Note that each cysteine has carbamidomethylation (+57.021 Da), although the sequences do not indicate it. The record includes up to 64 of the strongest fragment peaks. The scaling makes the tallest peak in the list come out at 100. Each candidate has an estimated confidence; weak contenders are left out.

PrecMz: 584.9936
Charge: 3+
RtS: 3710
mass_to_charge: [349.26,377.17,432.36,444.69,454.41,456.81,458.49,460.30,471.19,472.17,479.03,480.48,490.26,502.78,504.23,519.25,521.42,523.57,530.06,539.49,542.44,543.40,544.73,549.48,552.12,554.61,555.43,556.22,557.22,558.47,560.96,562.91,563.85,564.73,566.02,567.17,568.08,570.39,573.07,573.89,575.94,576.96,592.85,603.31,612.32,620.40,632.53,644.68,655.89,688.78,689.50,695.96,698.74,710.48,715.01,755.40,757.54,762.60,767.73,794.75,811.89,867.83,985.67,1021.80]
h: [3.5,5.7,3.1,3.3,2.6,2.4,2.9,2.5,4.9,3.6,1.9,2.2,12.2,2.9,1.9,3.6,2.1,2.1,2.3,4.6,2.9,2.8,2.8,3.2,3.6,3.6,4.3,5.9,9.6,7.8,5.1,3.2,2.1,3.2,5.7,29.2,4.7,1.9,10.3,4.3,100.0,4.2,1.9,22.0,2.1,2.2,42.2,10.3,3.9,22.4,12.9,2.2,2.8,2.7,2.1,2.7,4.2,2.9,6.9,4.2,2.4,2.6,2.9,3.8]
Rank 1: DGGFILPPAQIWPTIK
Certainty: 99%
PTMs: none
Elemental formula: C85H129N19O21
Theoretical neutral mass: 1751.9610 Da
Precursor mass error: -1.2 ppm
Intensity explained: 53%
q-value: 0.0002
Species: Verticillium longisporum
Order taken from the database: D1-G3, P7-Q10, I11-K16
Peak annotations:
m/z 575.94: y10^2
m/z 632.53: y11^2
m/z 567.17: y10-H2O^2 or y10-NH3^2
m/z 688.78: y12^2
m/z 603.31: b6
m/z 490.26: b5
m/z 377.17: b4
m/z 757.54: y6
m/z 762.60: y13^2

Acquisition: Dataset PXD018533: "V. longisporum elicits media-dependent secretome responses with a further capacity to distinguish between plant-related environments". The specimen is from Verticillium longisporum. The sample: strain: Vl43; material: culture supernatant (exoproteome); medium: simulated xylem medium; time: 4 days in test medium after 4 days pre-culture. The enzyme used for digestion was trypsin. Spectra were recorded on LTQ Orbitrap Velos using CID fragmentation. Fragment tolerance: 0.5 m/z.